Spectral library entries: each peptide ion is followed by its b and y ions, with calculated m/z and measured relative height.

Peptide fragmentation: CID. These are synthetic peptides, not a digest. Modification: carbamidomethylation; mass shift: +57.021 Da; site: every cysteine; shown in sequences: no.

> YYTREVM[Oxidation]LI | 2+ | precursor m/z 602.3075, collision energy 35
245.186:0.14 y2
327.134:0.03 b2
392.221:0.11 y3
428.182:0.02 b3
480.218:0.23 b7^2
491.290:0.01 y4
536.760:1.00 b8^2
584.283:0.15 b4
713.325:0.02 b5
776.433:0.02 y6
812.394:0.17 b6
877.481:0.15 y7
959.429:0.32 b7
1072.513:0.10 b8

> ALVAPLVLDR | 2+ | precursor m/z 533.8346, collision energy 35
175.119:0.02 y1
185.128:0.17 b2
284.197:0.23 b3
290.146:0.04 y2
355.234:0.39 b4
356.721:0.19 y6^2
392.240:0.07 y7^2
403.230:0.05 y3
441.774:0.21 y8^2
452.287:0.01 b5
498.316:0.04 y9^2
502.298:0.06 y4
565.371:0.02 b6
615.382:0.04 y5
664.439:0.05 b7
712.435:1.00 y6
777.523:0.06 b8
783.472:0.45 y7
882.541:0.51 y8
892.550:0.02 b9

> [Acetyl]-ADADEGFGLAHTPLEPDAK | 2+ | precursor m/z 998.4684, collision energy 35
300.119:0.03 b3
333.177:0.02 y3
415.146:0.07 b4
430.230:0.66 y4
504.261:0.01 y9^2
544.189:0.08 b5
559.272:0.08 y5
601.210:0.24 b6
624.833:0.04 y12^2
672.356:0.04 y6
698.367:0.05 y13^2
719.336:0.01 b14^2
726.878:0.25 y14^2
748.278:0.12 b7
769.409:1.00 y7
783.857:0.03 b15^2
791.399:0.46 y15^2
805.300:0.27 b8
848.912:0.06 y16^2
870.457:0.44 y8
884.431:0.44 y17^2
918.384:0.10 b9
941.945:0.07 y18^2
989.421:0.19 b10
1007.516:0.13 y9
1078.553:0.39 y10
1126.480:0.27 b11
1191.637:0.07 y11
1227.528:0.55 b12
1248.658:0.27 y12
1395.727:0.04 y13
1437.664:0.12 b14
1452.748:0.07 y14
1566.707:0.63 b15
1696.818:0.01 y16
1778.787:0.27 b17
1849.824:0.04 b18

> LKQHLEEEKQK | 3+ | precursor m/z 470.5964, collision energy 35
147.113:0.04 y1
242.186:0.25 b2
254.156:0.04 b4^2
266.658:0.04 y4^2
275.171:0.08 y2
310.698:0.20 b5^2
331.179:0.06 y5^2
370.245:0.10 b3
375.219:0.27 b6^2
395.701:0.08 y6^2
403.266:0.12 y3
439.740:0.12 b7^2
452.243:0.69 y7^2
504.261:0.10 b8^2
507.304:0.29 b4
520.772:0.27 y8^2
532.309:0.16 y4
568.309:0.33 b9^2
584.801:1.00 y9^2
620.388:0.12 b5
632.338:0.31 b10^2
648.849:0.67 y10^2
661.352:0.25 y5
749.430:0.10 b6
790.394:0.24 y6
878.473:0.04 b7
903.478:0.08 y7
1007.516:0.06 b8
1135.611:0.02 b9

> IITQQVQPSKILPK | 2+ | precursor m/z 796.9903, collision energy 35
244.166:0.20 y2
328.223:0.02 b3
357.250:0.09 y3
456.282:0.02 b4
470.334:0.06 y4
505.324:0.02 y9^2
562.327:0.02 b10^2
569.353:0.02 y10^2
584.340:0.07 b5
598.429:0.04 y5
618.869:0.09 b11^2
633.382:0.07 y11^2
675.411:0.06 b12^2
683.409:0.56 b6
683.906:0.18 y12^2
685.461:0.04 y6
723.938:0.03 b13^2
740.448:0.09 y13^2
782.513:0.66 y7
811.467:0.18 b7
908.520:0.03 b8
910.572:0.18 y8
995.552:0.05 b9
1009.640:0.34 y9
1123.647:0.09 b10
1137.699:0.12 y10
1236.731:0.26 b11
1265.758:0.03 y11
1349.815:1.00 b12
1366.805:0.05 y12
1446.868:0.04 b13

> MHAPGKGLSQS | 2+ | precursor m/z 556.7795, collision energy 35
269.107:0.30 b2
340.144:0.27 b3
440.229:0.03 b9^2
491.246:0.08 y5
504.258:1.00 b10^2
676.362:0.02 y7
773.415:0.51 y8
792.419:0.03 b8
844.452:0.35 y9
879.451:0.02 b9